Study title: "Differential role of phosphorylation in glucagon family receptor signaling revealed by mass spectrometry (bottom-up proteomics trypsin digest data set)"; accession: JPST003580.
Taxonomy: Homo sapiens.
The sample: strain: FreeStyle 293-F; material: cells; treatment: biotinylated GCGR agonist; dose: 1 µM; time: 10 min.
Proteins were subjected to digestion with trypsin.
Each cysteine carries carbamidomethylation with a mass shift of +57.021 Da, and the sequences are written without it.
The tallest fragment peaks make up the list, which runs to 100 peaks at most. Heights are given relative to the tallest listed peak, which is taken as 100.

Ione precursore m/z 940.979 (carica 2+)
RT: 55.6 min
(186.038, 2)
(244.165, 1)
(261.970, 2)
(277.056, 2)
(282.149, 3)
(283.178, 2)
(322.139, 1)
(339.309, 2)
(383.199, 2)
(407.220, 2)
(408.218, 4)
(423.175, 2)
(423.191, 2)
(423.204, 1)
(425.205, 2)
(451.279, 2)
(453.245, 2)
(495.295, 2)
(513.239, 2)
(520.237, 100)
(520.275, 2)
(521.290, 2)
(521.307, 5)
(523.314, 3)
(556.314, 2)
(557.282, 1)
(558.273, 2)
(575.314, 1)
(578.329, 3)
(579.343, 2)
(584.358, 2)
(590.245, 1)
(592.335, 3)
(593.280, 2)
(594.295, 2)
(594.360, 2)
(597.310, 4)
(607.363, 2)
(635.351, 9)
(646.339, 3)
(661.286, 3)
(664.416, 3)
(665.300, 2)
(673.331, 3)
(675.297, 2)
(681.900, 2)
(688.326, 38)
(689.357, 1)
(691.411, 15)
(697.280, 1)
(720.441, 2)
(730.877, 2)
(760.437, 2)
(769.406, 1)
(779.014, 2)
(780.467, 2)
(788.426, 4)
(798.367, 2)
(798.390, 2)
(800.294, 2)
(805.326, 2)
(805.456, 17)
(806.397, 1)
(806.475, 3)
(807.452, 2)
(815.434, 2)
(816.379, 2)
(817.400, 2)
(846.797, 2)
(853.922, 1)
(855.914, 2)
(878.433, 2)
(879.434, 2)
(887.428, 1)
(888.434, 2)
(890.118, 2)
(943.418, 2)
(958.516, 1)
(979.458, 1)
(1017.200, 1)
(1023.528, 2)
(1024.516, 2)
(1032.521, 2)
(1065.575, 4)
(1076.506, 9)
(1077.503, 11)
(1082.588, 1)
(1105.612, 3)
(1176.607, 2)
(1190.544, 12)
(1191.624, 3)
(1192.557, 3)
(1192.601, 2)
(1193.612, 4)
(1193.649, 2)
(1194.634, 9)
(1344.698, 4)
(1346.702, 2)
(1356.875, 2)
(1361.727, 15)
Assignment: AVPNPVINPYQPAPPSGY
Chance of being right: 90%
Mods: none | Chemical formula: C88H129N21O25 | Theoretical neutral mass: 1879.9468 Da | Intensity explained: 60% | From protein: Polyadenylate-binding protein 1 (PABPC1, P11940) | Location: 391-408 | Protein's organism: Homo sapiens | Stretches of unproven order: A1-V6, P12-A13, P15-Y18
Explained peaks:
mz,ion
423.19,y4
520.24,y5
521.31,internal PNPVI
578.33,b6
635.35,internal PNPVIN
688.33,y7
691.41,b7
788.43,b8-NH3
798.37,y8-H2O
805.46,b8
816.38,y8
979.46,y9
1065.58,b10
1076.51,y10
1077.50,y10 iso1
1176.61,b11-NH3
1190.54,y11
1193.65,b11
1344.70,b13-NH3
1361.73,b13